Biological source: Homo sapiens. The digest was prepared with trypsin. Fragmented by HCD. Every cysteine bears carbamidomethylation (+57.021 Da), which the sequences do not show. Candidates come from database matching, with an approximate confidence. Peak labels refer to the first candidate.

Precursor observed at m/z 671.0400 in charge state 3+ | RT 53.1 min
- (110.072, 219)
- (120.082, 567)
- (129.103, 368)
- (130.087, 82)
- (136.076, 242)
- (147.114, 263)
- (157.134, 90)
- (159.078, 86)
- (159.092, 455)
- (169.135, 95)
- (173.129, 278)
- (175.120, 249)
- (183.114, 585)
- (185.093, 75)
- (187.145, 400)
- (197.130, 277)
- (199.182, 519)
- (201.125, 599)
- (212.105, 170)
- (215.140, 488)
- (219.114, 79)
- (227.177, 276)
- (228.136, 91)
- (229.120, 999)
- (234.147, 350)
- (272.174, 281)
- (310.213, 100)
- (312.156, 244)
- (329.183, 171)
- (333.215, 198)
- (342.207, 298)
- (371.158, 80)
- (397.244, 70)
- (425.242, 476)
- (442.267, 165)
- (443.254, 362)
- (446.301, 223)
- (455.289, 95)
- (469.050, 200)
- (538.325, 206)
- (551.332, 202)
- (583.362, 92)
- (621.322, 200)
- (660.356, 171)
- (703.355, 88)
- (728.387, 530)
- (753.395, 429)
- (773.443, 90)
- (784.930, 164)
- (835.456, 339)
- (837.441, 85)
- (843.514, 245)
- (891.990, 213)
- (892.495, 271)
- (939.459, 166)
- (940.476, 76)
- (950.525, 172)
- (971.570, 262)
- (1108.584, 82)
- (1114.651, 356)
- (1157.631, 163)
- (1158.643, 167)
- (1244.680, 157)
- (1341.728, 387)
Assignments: 147.11 y1 | 234.15 y2 | 333.22 y3 | 446.30 y4 | 583.36 y5 | 843.51 y7 | 971.57 y9 | 1157.63 y11 | 1244.68 y12 | 1341.73 y13 | 728.39 y14^2 | 784.93 y15^2 | 835.46 y16^2 | 891.99 y17^2 | 229.12 b2 | 342.21 b3 | 443.25 b4 | 129.10 y1-H2O | 130.09 y1-NH3 | 215.14 y4-NH3^2 | 425.24 b4-H2O | 538.33 b5-H2O | 837.44 b8-NH3 | 201.13 a2 | 185.09 int PS | 212.11 int NP | 219.11 int AF | 228.14 int LN | 329.18 int TLN | 371.16 int PSGE | 442.27 int ITLN | 110.07 immonium H | 120.08 immonium F | 892.50 y17^2 isotope | 1158.64 y11 isotope
Proposed peptides:
1. LDITLNPSGEGAFLHLVSK (almost certain, 99%)
Elemental formula: C91H147N23O28
Monoisotopic mass: 2010.0786 Da
Precursor error: +9.7 ppm
Explained intensity: 59%
Backbone bonds with an ion: 14 of 18